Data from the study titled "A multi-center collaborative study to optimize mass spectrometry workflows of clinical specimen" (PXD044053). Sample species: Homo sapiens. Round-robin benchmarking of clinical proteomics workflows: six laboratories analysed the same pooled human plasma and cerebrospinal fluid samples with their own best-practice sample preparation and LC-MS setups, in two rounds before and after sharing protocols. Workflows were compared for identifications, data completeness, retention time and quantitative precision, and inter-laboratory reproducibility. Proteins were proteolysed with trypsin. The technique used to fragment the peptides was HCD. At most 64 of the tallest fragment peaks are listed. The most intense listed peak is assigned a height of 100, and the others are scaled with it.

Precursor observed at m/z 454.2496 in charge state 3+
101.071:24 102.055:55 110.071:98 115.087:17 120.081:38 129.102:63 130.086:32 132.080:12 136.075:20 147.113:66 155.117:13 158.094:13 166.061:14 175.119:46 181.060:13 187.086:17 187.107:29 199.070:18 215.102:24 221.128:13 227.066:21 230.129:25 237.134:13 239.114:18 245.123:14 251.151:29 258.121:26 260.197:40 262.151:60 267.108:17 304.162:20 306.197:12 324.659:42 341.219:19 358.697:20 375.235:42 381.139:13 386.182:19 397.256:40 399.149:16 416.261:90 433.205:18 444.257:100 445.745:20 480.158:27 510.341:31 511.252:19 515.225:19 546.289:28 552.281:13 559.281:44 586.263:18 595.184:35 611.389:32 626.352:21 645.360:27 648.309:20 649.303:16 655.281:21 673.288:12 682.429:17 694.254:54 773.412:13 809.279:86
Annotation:
175.119	y(1)
304.162	y(2)
433.205	y(3)
546.289	y(4)
645.360	y(5)
773.412	y(6)
237.134	b(2)
358.697	b(6)^2
158.094	y(1)-NH3
101.071	immonium Q
102.055	immonium E
110.071	immonium H
Peptide: VHTHLQVIEER (very likely, 95%)
Mass error: +0.8 ppm; Cleavages seen: 7 of 10; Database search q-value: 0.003; From protein: Amyloid beta precursor like protein 1 (APLP1, P51693); Location: 449-459; Precursor neutral mass: 1359.727 Da; Cleavage: one end was not made by the enzyme